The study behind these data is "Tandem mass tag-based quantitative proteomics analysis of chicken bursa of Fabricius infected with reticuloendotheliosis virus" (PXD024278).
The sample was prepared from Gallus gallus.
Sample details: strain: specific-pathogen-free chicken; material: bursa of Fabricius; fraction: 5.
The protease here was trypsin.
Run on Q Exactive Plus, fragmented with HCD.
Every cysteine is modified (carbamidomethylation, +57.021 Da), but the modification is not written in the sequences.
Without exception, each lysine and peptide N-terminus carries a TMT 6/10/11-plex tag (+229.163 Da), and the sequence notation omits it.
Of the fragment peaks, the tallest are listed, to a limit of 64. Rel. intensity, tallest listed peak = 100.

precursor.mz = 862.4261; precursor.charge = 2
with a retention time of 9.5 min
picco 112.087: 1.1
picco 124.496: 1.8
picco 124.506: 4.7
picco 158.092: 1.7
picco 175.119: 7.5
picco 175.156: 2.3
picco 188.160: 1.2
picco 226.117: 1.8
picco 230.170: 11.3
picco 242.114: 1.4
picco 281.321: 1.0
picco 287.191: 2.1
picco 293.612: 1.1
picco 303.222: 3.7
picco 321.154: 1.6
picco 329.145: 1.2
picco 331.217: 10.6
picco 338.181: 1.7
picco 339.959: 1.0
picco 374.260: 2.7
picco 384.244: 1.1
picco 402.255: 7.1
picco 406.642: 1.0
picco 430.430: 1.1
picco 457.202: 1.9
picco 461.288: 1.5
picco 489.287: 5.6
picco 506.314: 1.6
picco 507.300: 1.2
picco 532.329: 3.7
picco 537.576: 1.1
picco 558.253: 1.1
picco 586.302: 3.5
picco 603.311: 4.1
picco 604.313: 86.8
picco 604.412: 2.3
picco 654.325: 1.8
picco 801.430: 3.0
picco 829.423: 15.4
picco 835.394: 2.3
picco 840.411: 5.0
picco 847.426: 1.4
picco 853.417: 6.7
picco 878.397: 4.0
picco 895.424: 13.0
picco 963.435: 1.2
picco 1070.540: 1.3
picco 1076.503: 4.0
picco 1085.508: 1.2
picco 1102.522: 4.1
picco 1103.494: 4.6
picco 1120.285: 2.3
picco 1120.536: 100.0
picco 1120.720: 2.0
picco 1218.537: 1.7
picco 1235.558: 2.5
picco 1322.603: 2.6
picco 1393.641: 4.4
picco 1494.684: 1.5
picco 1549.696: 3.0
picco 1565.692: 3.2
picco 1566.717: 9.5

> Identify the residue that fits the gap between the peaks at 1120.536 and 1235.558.
gap=115.022; residue=aspartate (D); residue mass=115.027

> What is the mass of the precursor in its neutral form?
The m/z less the proton mass (1.00728), all multiplied by 2, is 1722.838 Da.

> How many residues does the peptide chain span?
Number of residues: 14.

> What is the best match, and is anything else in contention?
TASDPQPGSSQTYR
Match confidence: 99%

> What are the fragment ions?
1120.536 [y10], 604.313 [b4], 829.423 [b6], 895.424 [y8], 230.170 [cleaved tag], 331.217 [b1], 175.119 [y1], 402.255 [b2], 853.417 [parent-H2O^2+], 489.287 [b3], 1393.641 [y13], 1102.522 [y10-H2O], 878.397 [y8-NH3], 303.222 [a1], 586.302 [b4-H2O], 801.430 [a6], 374.260 [a2], 1322.603 [y12], 1235.558 [y11], 457.202 [internal PGSSQ], 654.325 [y5], 226.117 [internal PQ], 158.092 [y1-NH3], 1218.537 [y11-NH3], 338.181 [y2], 321.154 [y2-NH3], 461.288 [a3], 242.114 [internal PGS], 1070.540 [b9], 329.145 [internal PGSS], 384.244 [b2-H2O], 558.253 [internal PGSSQT], 112.087 [imm. R-NH3]

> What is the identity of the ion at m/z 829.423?
Ion b6 is the peak at m/z 829.423: the first 6 residues (TASDPQ), charge 1+.